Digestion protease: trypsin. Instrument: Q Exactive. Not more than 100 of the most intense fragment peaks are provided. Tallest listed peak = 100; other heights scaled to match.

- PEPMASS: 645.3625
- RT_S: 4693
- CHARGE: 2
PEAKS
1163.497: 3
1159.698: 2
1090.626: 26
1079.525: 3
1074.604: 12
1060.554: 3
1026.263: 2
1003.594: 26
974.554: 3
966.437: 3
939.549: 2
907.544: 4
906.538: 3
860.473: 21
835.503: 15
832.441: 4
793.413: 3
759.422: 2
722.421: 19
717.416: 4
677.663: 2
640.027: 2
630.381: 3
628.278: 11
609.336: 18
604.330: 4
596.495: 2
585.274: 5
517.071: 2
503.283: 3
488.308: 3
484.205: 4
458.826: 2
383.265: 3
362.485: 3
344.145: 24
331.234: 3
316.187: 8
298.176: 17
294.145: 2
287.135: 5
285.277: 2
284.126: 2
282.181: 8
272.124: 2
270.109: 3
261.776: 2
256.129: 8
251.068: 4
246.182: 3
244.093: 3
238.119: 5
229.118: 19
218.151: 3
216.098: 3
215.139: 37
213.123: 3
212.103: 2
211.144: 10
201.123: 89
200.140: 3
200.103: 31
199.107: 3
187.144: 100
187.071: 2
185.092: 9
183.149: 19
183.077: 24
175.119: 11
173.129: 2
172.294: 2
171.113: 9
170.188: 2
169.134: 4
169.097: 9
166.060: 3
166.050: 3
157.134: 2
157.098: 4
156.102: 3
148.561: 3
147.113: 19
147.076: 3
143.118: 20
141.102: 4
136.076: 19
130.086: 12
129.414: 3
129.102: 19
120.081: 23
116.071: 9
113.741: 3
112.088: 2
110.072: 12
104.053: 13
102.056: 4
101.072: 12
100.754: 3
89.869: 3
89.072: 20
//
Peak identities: y1 175.12; y5 609.34; y6 722.42; y7 835.50; y8 906.54; y9 1003.59; y10 1090.63; b2 200.10; b3 287.14; b2-NH3 183.08; b3-NH3 270.11; int SPA-H2O 238.12; int SPA 256.13; int PAL 282.18; imm(Q) 101.07; imm(R-NH3) 112.09; imm(F) 120.08
Possible peptides:
* AQSPALISLSFR (99%)
Elemental formula: C58H96N16O17
Intensity explained: 25%
Bonds covered: 7 of 11
Order taken from the database: A1-Q2, S8-F11
Probably mixed in: DIDLDLTGDLAK (2+), giving y1 147.11; y2 218.15; b2 229.12; y3 331.23; b3 344.15; y5 503.28; y6 604.33; y7 717.42; y8 832.44; y10 1060.55